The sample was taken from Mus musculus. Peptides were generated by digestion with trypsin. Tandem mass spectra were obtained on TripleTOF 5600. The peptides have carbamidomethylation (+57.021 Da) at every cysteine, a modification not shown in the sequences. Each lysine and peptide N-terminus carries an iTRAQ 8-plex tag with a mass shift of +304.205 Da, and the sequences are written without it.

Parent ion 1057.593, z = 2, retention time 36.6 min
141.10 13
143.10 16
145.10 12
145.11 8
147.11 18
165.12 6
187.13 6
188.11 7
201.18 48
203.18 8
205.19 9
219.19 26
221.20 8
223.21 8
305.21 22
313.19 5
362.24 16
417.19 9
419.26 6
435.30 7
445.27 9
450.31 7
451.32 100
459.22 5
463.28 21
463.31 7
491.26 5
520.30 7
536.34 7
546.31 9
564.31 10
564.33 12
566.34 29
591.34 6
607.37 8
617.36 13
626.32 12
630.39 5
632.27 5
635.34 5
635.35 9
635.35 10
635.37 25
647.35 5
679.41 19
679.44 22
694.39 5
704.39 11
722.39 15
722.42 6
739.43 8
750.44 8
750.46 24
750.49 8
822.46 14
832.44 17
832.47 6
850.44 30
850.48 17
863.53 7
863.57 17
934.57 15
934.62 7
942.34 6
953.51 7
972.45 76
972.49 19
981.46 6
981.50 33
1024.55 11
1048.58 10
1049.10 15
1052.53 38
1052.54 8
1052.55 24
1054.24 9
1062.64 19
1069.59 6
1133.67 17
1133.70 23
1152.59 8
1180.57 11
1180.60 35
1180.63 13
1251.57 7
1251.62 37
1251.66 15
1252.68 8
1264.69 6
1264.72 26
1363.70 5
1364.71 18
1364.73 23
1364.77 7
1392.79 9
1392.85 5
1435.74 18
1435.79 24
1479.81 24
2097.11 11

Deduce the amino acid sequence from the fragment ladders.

The precursor appears at m/z 1057.593 with charge 2+; its neutral mass is 2113.171 Da.

y ladder, starting at 19.018 for water plus a proton, read from the C-terminus:
y1 451.32: +432.30 = K(+304.21)
y2 566.34: +115.02 = D
y3 679.44: +113.10 = L/I
y4 750.46: +71.02 = A
y6 934.57: +184.11 = perhaps A + L/I (order unknown)
y7 1062.64: +128.07 = Q
y8 1133.67: +71.03 = A
y9 1264.72: +131.05 = M
y10 1392.79: +128.07 = Q
y11 1479.81: +87.02 = S
From the final y ion to the whole peptide (MH+): 634.37 = a gap that this step does not resolve

Here is the b series, read from the N-terminus and starting from a proton (1.007):
b1 362.24: +361.23 = G with the terminal +304.21
b2 463.28: +101.04 = T
b3 564.33: +101.05 = T
b4 635.37: +71.04 = A
b5 722.39: +87.02 = S
b6 850.44: +128.05 = Q
b7 981.50: +131.06 = M
b8 1052.54: +71.04 = A
b9 1180.60: +128.06 = Q
b10 1251.62: +71.02 = A
b11 1364.71: +113.09 = L/I
b12 1435.74: +71.03 = A
Last b ion to MH+ minus water: 660.43 = a gap that this step does not resolve

matched_peptide = GTTASQMAQALALDK; calculated_mass = 2113.166 Da. Note that the steps do not separate L from I.

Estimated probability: 0.99
Peak labels:
  451.32 y1
  1251.62 b10
  1180.60 b9
  981.50 b7
  850.44 b6
  566.34 y2
  1264.72 y9
  635.37 b4
  750.46 y4
  1479.81 y11
  305.21 tag ion
  679.44 y3
  463.28 b2
  1062.64 y7
  1364.71 b11
  1435.74 b12
  832.44 b6-H2O
  1133.67 y8
  863.57 y5
  362.24 b1
  934.57 y6
  722.39 b5
  822.46 a6
  617.36 b4-H2O
  564.33 b3
  704.39 b5-H2O
  1048.58 precursor-H2O^2
  445.27 b2-H2O
  1392.79 y10
  546.31 b3-H2O
  1052.54 b8
  607.37 a4
  1152.59 a9
  536.34 a3
  313.19 QAL internal